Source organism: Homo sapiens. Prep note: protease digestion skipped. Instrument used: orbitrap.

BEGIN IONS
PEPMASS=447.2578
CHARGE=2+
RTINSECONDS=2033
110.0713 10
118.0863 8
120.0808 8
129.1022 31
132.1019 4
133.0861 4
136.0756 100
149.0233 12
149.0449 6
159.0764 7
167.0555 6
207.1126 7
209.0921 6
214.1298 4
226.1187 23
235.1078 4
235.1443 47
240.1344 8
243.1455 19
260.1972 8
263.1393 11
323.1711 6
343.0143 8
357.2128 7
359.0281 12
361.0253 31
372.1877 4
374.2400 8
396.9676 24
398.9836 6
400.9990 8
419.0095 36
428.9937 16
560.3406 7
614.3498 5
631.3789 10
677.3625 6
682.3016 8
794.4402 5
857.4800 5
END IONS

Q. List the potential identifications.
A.
  VYASVNKI (near certain)

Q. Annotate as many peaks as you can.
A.
132.1019 y1
260.1972 y2
374.2400 y3
560.3406 y5
631.3789 y6
794.4402 y7
263.1393 b2
357.2128 y3-17
614.3498 y6-17
235.1443 a2
372.1877 internal-ASVN
136.0756 immonium Y

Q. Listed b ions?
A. b2.

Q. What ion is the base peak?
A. Ion: immonium Y. m/z: 136.0756. Corresponds to the immonium ion of tyrosine.